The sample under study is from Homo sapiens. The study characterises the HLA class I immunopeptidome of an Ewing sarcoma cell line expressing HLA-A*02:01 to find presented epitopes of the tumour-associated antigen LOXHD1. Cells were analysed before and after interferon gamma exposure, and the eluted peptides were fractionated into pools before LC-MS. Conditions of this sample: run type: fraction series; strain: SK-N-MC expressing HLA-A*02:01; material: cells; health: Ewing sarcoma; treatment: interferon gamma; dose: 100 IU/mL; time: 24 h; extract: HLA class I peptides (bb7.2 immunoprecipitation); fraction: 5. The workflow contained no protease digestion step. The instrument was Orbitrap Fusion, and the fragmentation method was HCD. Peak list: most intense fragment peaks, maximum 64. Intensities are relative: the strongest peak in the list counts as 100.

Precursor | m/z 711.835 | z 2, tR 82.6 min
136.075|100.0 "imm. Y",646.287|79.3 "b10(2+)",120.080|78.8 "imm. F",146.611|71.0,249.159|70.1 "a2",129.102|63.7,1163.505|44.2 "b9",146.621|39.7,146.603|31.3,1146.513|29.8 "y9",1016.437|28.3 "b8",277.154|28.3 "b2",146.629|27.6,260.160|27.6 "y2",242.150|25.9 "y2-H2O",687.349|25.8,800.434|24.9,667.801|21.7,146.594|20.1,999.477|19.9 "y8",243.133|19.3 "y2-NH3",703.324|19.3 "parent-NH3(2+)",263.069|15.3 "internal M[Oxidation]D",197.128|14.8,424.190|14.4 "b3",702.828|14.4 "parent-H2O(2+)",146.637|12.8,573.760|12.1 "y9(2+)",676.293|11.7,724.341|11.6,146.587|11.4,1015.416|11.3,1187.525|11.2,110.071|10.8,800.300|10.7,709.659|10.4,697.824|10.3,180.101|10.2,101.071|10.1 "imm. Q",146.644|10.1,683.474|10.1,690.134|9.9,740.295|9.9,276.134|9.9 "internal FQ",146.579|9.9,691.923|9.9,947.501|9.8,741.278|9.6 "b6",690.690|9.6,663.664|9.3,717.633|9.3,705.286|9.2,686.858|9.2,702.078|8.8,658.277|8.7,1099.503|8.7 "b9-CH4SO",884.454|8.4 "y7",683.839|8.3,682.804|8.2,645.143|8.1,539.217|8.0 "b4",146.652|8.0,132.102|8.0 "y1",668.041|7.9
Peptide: YLM[Oxidation]DSDKFFQI - 0.99
Formula: C66H95N13O20S
Calculated mass: 1421.6537 Da
Share of listed intensity explained: 52%
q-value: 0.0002
Source protein: Protection of telomeres protein 1 (POT1, Q9NUX5)
Residues: 558-568
Stretches of unproven order: Y1-L2, S5-D6, K7-F8